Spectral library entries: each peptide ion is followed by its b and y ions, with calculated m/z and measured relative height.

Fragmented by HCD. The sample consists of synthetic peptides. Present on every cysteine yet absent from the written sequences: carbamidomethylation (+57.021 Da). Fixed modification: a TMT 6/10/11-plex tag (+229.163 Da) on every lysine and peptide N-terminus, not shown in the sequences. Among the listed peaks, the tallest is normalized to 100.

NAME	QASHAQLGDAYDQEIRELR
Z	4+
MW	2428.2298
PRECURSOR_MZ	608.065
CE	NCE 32
#m/z, Relative intensity [%], Annotation
175.119, 7, y1
288.203, 26, y2
327.182, 81, b4^2
343.719, 11, y5^2
362.701, 44, b5^2
426.730, 100, b6^2
429.266, 7, b2
472.270, 52, y7^2
483.272, 22, b7^2
511.783, 7, b8^2
516.298, 33, b3
529.783, 4, y8^2
569.296, 19, b9^2
604.815, 15, b10^2
611.315, 7, y9^2
638.654, 4, y16^3
646.833, 33, y10^2
653.357, 19, b4
704.347, 11, y11^2
714.685, 15, b17^3
724.394, 11, b5
732.857, 85, y12^2
743.860, 15, b12^2
789.400, 63, y13^2
853.429, 30, y14^2
888.947, 19, y15^2
$$$$

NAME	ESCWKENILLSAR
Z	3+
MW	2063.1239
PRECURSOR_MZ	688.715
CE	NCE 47
#m/z, Relative intensity [%], Annotation
175.119, 100, y1
246.156, 16, y2
333.188, 20, y3
359.213, 49, b1
446.245, 25, b2
559.356, 20, y5
575.310, 32, b5^2
606.275, 50, b3
639.831, 37, b6^2
672.440, 12, y6
696.853, 77, b7^2
753.395, 7, b8^2
786.483, 23, y7
792.355, 23, b4
809.937, 5, b9^2
915.526, 13, y8
$$$$

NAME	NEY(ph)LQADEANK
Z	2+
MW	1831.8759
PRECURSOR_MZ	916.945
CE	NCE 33
#m/z, Relative intensity [%], Annotation
344.213, 58, b1
376.276, 61, y1
473.256, 54, b2
490.319, 43, y2
561.356, 51, y3
690.398, 100, y4
716.285, 43, b3
805.425, 35, y5
829.369, 31, b4
876.462, 63, y6
957.428, 36, b5
1004.521, 31, y7
1028.465, 22, b6
1117.605, 22, y8
1143.492, 64, b7
1272.535, 18, b8
1343.572, 13, b9
1360.635, 14, y9
1457.615, 11, b10
1489.677, 6, y10
$$$$

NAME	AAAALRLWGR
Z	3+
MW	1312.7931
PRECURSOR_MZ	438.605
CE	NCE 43
#m/z, Relative intensity [%], Annotation
175.119, 58, y1
232.140, 28, y2
301.207, 27, b1
344.206, 3, y5^2
372.244, 63, b2
392.256, 34, b6^2
400.748, 3, y6^2
418.220, 44, y3
436.267, 3, y7^2
443.282, 100, b3
448.798, 3, b7^2
471.785, 6, y8^2
507.304, 12, y9^2
514.319, 75, b4
531.304, 41, y4
541.837, 3, b8^2
570.348, 4, b9^2
627.403, 14, b5
$$$$

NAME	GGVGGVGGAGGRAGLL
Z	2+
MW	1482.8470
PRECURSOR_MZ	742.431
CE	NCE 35
#m/z, Relative intensity [%], Annotation
132.102, 8, y1
245.186, 11, y2
287.192, 44, b1
344.213, 76, b2
373.245, 7, y4
386.227, 6, y9^2
443.282, 80, b3
500.303, 39, b4
529.346, 14, y5
556.312, 100, b12^2
557.324, 64, b5
570.828, 8, y14^2
586.367, 6, y6
591.831, 9, b13^2
620.341, 29, b14^2
643.389, 22, y7
656.393, 87, b6
676.883, 59, b15^2
713.414, 46, b7
714.426, 21, y8
770.436, 48, b8
771.447, 28, y9
828.469, 68, y10
841.473, 63, b9
898.494, 31, b10
927.537, 18, y11
955.516, 15, b11
984.559, 26, y12
1041.580, 96, y13
1140.648, 16, y14
1197.670, 30, y15
$$$$

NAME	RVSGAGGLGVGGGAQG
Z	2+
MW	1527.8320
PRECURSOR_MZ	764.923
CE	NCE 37
#m/z, Relative intensity [%], Annotation
204.098, 33, y2
275.135, 6, y3
386.271, 10, b1
446.199, 8, y6
464.282, 10, b8^2
492.793, 50, b9^2
542.327, 31, b10^2
570.838, 31, b11^2
599.349, 33, b12^2
627.859, 100, b13^2
663.378, 29, b14^2
727.407, 34, b15^2
814.473, 11, b7
927.557, 12, b8
984.579, 26, b9
1083.647, 15, b10
1140.669, 9, b11
1197.690, 7, b12
1254.712, 8, b13
1325.749, 14, b14
$$$$

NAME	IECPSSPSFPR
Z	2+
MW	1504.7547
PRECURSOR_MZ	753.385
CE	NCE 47
#m/z, Relative intensity [%], Annotation
175.119, 70, y1
272.172, 57, y2
343.254, 78, b1
419.240, 13, y3
472.297, 100, b2
506.272, 3, y4
603.325, 25, y5
632.328, 72, b3
690.357, 7, y6
729.380, 4, b4
777.389, 3, y7
816.412, 14, b5
874.442, 13, y8
903.444, 13, b6
1034.472, 7, y9
1163.515, 3, y10
$$$$

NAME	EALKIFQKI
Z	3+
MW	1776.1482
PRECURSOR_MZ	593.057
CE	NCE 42
#m/z, Relative intensity [%], Annotation
132.102, 7, y1
245.184, 12, y2^2
359.213, 91, b1
430.250, 78, b2
450.800, 100, b4^2
489.360, 61, y2
507.342, 58, b5^2
543.334, 58, b3
580.876, 41, b6^2
617.418, 63, y3
617.918, 19, y6^2
644.905, 47, b7^2
674.460, 21, y7^2
709.979, 53, y8^2
764.487, 98, y4
877.571, 49, y5
900.592, 25, b4
1013.676, 12, b5
$$$$

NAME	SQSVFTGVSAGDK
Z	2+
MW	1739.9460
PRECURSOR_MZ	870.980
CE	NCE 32
#m/z, Relative intensity [%], Annotation
317.202, 13, b1
376.276, 100, y1
445.261, 17, b2
491.303, 4, y2
532.293, 30, b3
548.324, 17, y3
619.361, 13, y4
631.361, 39, b4
706.393, 30, y5
778.430, 26, b5
805.462, 4, y6
879.477, 17, b6
936.499, 13, b7
963.531, 30, y8
1035.567, 22, b8
1110.599, 30, y9
1122.599, 17, b9
1193.636, 4, b10
1209.668, 9, y10
1250.658, 9, b11
1296.700, 13, y11
1365.685, 26, b12
1424.758, 4, y12
$$$$

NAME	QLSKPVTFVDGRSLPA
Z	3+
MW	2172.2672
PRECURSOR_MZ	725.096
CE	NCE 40
#m/z, Relative intensity [%], Annotation
120.081, 9, imm. F
187.108, 49, y2
300.192, 2, y3
358.229, 50, b1
458.305, 42, b4^2
471.313, 19, b2
506.831, 4, b5^2
543.325, 2, y5
556.366, 22, b6^2
558.345, 17, b3
600.346, 100, y6
606.889, 26, b7^2
680.424, 25, b8^2
715.373, 10, y7
729.958, 10, b9^2
787.471, 28, b10^2
808.472, 6, y13^2
814.442, 7, y8
815.982, 9, b11^2
851.988, 8, y14^2
908.530, 9, y15^2
961.510, 11, y9
1062.558, 21, y10
1161.626, 7, y11
1258.679, 50, y12
$$$$

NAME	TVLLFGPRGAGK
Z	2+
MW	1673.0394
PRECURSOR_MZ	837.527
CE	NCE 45
#m/z, Relative intensity [%], Annotation
331.218, 81, b1
376.276, 48, y1
430.286, 87, b2
433.297, 17, y2
504.334, 10, y3
543.370, 100, b3
561.356, 24, y4
622.887, 2, y10^2
656.454, 50, b4
803.523, 19, b5
814.510, 3, y6
860.544, 12, b6
871.531, 6, y7
1018.600, 7, y8
1113.698, 3, b8
1131.684, 7, y9
1244.768, 7, y10
1343.836, 5, y11
$$$$

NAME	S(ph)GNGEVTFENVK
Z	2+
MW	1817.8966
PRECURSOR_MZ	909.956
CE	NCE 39
#m/z, Relative intensity [%], Annotation
376.276, 100, y1
397.169, 14, b1
475.344, 30, y2
568.233, 8, b3
589.387, 38, y3
625.254, 4, b4
718.430, 19, y4
754.297, 11, b5
853.365, 2, b6
865.498, 18, y5
966.546, 21, y6
1065.614, 7, y7
1251.678, 4, y9
1422.743, 3, y11
$$$$

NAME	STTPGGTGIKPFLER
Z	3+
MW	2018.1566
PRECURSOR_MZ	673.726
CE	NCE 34
#m/z, Relative intensity [%], Annotation
175.119, 69, y1
317.202, 15, b1
418.250, 15, b2
519.298, 38, b3
594.869, 15, y8^2
661.367, 38, y5
679.906, 100, b10^2
750.940, 54, y12^2
801.464, 8, y13^2
801.966, 15, b12^2
851.988, 15, y14^2
888.462, 8, b8
923.030, 38, b14^2
$$$$

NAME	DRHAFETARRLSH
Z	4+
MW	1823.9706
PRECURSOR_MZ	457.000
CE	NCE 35
#m/z, Relative intensity [%], Annotation
156.077, 100, y1
243.109, 11, y2
251.153, 65, b2^2
319.682, 7, b3^2
345.197, 79, b1
355.201, 7, b4^2
356.193, 5, y3
370.220, 2, y6^2
396.548, 16, y10^3
420.744, 33, y7^2
428.735, 16, b5^2
438.569, 9, b9^3
442.234, 40, y11^3
485.265, 23, y8^2
490.602, 12, b10^3
493.256, 56, b6^2
494.268, 30, y12^3
501.298, 14, b2
512.294, 9, y4
528.297, 12, b11^3
543.780, 11, b7^2
557.308, 54, b12^3
558.799, 18, y9^2
579.299, 5, b8^2
594.318, 51, y10^2
662.847, 21, y11^2
$$$$